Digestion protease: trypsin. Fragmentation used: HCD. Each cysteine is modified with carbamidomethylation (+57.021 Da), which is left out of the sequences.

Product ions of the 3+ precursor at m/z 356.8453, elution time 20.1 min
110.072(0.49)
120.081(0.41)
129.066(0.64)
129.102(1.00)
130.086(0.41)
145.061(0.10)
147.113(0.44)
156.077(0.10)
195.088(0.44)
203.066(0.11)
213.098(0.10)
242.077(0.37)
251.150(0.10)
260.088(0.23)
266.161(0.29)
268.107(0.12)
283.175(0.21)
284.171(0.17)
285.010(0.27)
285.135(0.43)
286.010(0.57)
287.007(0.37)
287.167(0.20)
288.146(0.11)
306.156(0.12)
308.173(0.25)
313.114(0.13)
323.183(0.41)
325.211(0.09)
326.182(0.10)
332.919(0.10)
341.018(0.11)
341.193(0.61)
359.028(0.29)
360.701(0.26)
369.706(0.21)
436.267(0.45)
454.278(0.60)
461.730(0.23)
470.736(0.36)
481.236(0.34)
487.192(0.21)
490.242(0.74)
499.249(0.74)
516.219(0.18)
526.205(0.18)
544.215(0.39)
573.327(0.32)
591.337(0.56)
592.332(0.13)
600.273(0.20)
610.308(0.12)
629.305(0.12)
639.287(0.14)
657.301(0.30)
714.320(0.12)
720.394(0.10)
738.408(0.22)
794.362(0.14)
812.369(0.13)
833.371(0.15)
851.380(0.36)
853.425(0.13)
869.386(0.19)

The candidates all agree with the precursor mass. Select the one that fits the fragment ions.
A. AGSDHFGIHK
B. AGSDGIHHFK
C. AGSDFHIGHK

Answer: C

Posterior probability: 99%
Matched peaks:
- y1-18, 129.10
- y9-18^2, 490.24
- y9^2, 499.25
- b2, 129.07
- y3, 341.19
- y4, 454.28
- y5, 591.34
- imm(H), 110.07
- y4-18, 436.27
- y1, 147.11
- imm(F), 120.08
- y3-18, 323.18
- y1-17, 130.09
- GSD-18 internal, 242.08
- y8^2, 470.74
- y2-18, 266.16
- HIG internal, 308.17
- GSD internal, 260.09
- y8-18^2, 461.73
- y6, 738.41
- SDFH internal, 487.19
- y6^2, 369.71
- y2, 284.17
- b4-18, 313.11
- y7, 853.43